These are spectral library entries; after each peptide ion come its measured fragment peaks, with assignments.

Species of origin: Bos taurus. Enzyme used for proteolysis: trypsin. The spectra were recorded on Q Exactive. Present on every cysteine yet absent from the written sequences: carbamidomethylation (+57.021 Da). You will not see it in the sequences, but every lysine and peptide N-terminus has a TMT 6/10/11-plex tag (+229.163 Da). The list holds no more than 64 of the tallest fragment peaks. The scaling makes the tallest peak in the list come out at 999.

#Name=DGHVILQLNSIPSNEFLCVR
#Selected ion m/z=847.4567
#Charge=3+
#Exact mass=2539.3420
MZ, I, Ion
100.11, 70, 
101.07, 180, imm(Q)
110.07, 389, imm(H)
112.11, 94, 
120.08, 431, imm(F)
133.04, 226, imm(C(cam))
136.08, 529, 
138.05, 416, 
145.05, 94, 
157.10, 65, internal-PS-CO
159.09, 203, 
163.06, 90, 
168.07, 167, 
169.10, 68, 
173.13, 67, internal-SI-CO
175.12, 289, y1
175.16, 73, 
185.09, 72, internal-PS
186.08, 80, 
201.12, 118, internal-SI
202.08, 92, internal-NS
204.09, 346, 
227.10, 71, 
230.17, 787, intact tag
242.15, 177, internal-LQ
248.18, 612, 
256.14, 70, 
270.14, 252, b3²⁺
297.15, 74, 
299.14, 61, internal-PSN
305.68, 79, 
319.68, 503, b4²⁺
342.11, 69, 
343.25, 87, 
362.22, 111, 
376.22, 489, b5²⁺
376.28, 404, 
428.18, 89, internal-PSNE
432.76, 355, b6²⁺
441.27, 121, 
447.31, 76, 
473.33, 234, 
482.79, 68, 
489.36, 94, 
496.79, 534, b7²⁺
511.28, 74, a3
539.28, 408, b3
553.33, 125, b8²⁺
561.27, 102, y9²⁺
610.35, 175, b9²⁺
628.88, 143, 
638.35, 413, b4
644.87, 114, b10-H2O²⁺
653.88, 116, b10²⁺
657.45, 112, 
694.38, 97, y5
723.42, 59, 
751.43, 270, b5
864.52, 194, b6
992.57, 106, b7
1024.49, 125, y8
1121.54, 999, y9
1321.65, 71, y11
1435.69, 72, y12
$$$$
Chance of being right: 99%

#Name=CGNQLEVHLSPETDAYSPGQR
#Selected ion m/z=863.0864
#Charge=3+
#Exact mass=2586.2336
MZ, I, Ion
102.05, 39, imm(E)
110.07, 999, imm(H)
136.08, 28, imm(Y)
138.05, 35, 
166.06, 32, 
175.12, 88, y1
209.14, 43, internal-VH-CO
223.16, 65, internal-HL-CO
227.10, 35, internal-PE
230.17, 130, intact tag
237.13, 54, internal-VH
248.18, 24, 
251.15, 87, internal-HL
281.14, 22, 
283.14, 29, internal-PGQ
289.65, 41, 
290.16, 40, 
320.17, 24, internal-HLS-H2O
338.18, 39, internal-HLS
345.17, 111, 
350.22, 22, internal-VHL
376.28, 32, 
390.20, 32, b1
401.71, 79, 
440.22, 74, y4-NH3
443.18, 24, internal-PETD
457.25, 97, y4
466.23, 72, 
473.32, 35, 
494.69, 21, 
544.28, 50, y5
561.27, 50, b3
570.29, 72, 
584.29, 282, b8²⁺
585.79, 21, 
586.41, 23, 
640.83, 86, b9²⁺
661.33, 21, a4
675.35, 30, b10-H2O²⁺
684.35, 113, b10²⁺
689.32, 234, b4
707.34, 28, 
778.38, 168, y7
779.86, 26, 
780.37, 29, 
802.41, 129, b5
852.91, 22, 
857.08, 32, precursor-H2O³⁺
893.42, 37, y8
903.45, 49, a6
905.43, 24, b14²⁺
930.44, 24, 
931.45, 446, b6
994.46, 66, y9
995.45, 27, 
1002.51, 58, 
1030.52, 361, b7
1123.50, 37, y10
1167.56, 29, 
1220.55, 345, y11
1289.55, 25, 
1307.58, 312, y12
1420.67, 111, y13
1557.73, 35, y14
$$$$
Chance of being right: 99%

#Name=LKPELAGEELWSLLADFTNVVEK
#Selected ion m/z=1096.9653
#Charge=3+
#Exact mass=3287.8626
MZ, I, Ion
120.08, 64, imm(F)
121.03, 236, 
136.08, 70, 
138.05, 635, 
144.07, 103, 
159.09, 194, imm(W)
167.03, 268, 
168.07, 390, 
179.03, 138, 
186.08, 283, 
197.04, 230, 
204.09, 999, 
215.06, 76, 
230.17, 337, intact tag
248.18, 81, 
274.09, 815, 
290.09, 220, 
292.10, 229, 
366.14, 208, 
376.28, 316, y1
473.33, 107, 
505.32, 224, y2
520.35, 71, b5²⁺
555.87, 79, b6²⁺
604.39, 218, y3
648.90, 207, b8²⁺
699.43, 83, 
700.51, 98, b2
703.46, 61, y4
712.92, 63, 
713.42, 652, b9²⁺
769.96, 575, b10²⁺
817.49, 90, y5
849.00, 80, 
863.00, 159, b11²⁺
891.99, 245, 
897.51, 286, b12-H2O²⁺
906.52, 206, b12²⁺
911.51, 63, 
918.55, 117, y6
954.05, 134, b13-H2O²⁺
954.55, 201, b13-NH3²⁺
963.06, 73, b13²⁺
989.16, 58, 
993.54, 72, 
1020.10, 88, 
1025.55, 179, 
1046.87, 63, 
1047.43, 59, 
1065.61, 73, y7
1074.57, 104, 
1078.57, 110, 
1112.62, 70, b16²⁺
1155.60, 81, 
1156.08, 58, 
1180.65, 152, y8
1236.62, 58, 
1251.68, 281, y9
1364.76, 120, y10
1425.83, 67, b9
1538.91, 104, b10
1564.86, 68, y12
1782.97, 101, 
1783.99, 98, 
$$$$
Chance of being right: 99%

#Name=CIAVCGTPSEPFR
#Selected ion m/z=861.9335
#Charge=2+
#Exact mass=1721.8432
MZ, I, Ion
101.07, 83, 
102.05, 55, imm(E)
110.07, 338, 
112.09, 87, imm(R-NH3)
120.08, 142, imm(F)
133.04, 88, imm(C(cam))
133.09, 60, 
136.08, 277, 
138.06, 61, 
153.05, 75, 
155.08, 68, 
158.09, 81, y1-NH3
166.06, 69, 
167.09, 51, 
173.15, 95, 
175.12, 497, y1
176.16, 87, 
186.15, 58, 
188.16, 56, 
230.17, 999, intact tag
235.12, 88, 
236.09, 74, 
248.18, 151, 
261.12, 53, 
264.09, 70, 
265.12, 59, 
359.21, 73, 
362.20, 131, a1
376.28, 279, 
390.20, 320, b1
402.21, 139, y3-NH3
419.24, 234, y3
446.79, 50, 
447.31, 69, 
473.33, 72, 
475.29, 71, a2
503.28, 112, b2
524.82, 57, 
574.32, 223, b3
638.37, 60, 
673.39, 141, b4
722.35, 55, 
771.44, 169, 
772.43, 69, 
800.46, 76, 
810.92, 81, 
812.43, 82, 
833.43, 73, b5
852.92, 65, precursor-H2O²⁺
890.43, 108, b6
909.43, 71, 
991.49, 85, b7
1050.47, 78, y9
1149.53, 57, y10
1220.57, 126, y11
1304.61, 80, b10
1333.65, 52, y12
1334.63, 62, 
1493.67, 69, 
1548.71, 53, 
1562.71, 86, 
1563.74, 153, 
1565.73, 261, 
1568.71, 90, 
$$$$
Chance of being right: 90%